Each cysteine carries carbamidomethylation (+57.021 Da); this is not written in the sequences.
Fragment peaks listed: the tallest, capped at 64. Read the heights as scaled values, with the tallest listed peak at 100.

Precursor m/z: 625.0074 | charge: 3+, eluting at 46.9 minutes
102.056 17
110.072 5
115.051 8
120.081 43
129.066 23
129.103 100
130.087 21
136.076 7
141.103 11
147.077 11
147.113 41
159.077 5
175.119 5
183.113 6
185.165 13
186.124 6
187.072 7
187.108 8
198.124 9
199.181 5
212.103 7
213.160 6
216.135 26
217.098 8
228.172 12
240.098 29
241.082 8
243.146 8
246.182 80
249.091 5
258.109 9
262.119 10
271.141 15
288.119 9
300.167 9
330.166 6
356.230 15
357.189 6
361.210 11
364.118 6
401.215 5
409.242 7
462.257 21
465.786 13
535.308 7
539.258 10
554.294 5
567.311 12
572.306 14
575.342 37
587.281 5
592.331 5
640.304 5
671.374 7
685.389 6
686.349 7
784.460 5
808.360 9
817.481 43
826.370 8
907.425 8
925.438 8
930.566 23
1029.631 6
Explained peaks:
y1: 147.113
y2: 246.182
y3: 361.210
y4: 462.257
y5: 575.342
y6: 817.481
y6²⁺: 409.242
y7: 930.566
y7²⁺: 465.786
y8: 1029.631
b2: 258.109
y1-H2O: 129.103
y1-NH3: 130.087
y2-H2O: 228.172
b2-H2O: 240.098
b2-NH3: 241.082
b4-H2O: 539.258
b5-H2O: 640.304
b7-H2O: 826.370
b8-H2O: 925.438
a1: 102.056
internal-TG: 159.077
internal-VI-CO: 185.165
internal-GE: 187.072
internal-VI: 213.160
internal-TGE: 288.119
internal-GK(gg): 300.167
internal-LTD: 330.166
internal-IK(gg): 356.230
internal-GK(gg)T: 401.215
internal-K(gg)LTD: 572.306
What it could be:
  EQGK(gg)TGEVIK(gg)LTDVK | 90%
Molecular formula: C79H137N23O29
Calculated monoisotopic mass: 1871.9953 Da
Intensity explained: 66%
Cleavages seen: 9 of 14
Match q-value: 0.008
From protein: Lysosomal dipeptide transporter MFSD1 (MFSD1, Q9H3U5)
Organism: Homo sapiens
Neutral mass: 1872.000 Da

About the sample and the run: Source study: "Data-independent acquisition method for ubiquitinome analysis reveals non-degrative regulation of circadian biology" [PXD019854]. Source organism: Homo sapiens. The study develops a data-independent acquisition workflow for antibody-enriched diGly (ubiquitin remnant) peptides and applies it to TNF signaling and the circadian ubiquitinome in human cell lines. The sample: strain: U2OS; material: cells; treatment: MG132 (proteasome inhibitor); dose: 10 µM; time: 4 h; medium: DMEM with 10% fetal bovine serum; extract: diGly (K-ε-GG) antibody enrichment; fraction: pool P1. For digestion, trypsin was used. MS/MS on Q Exactive, fragmentation by HCD.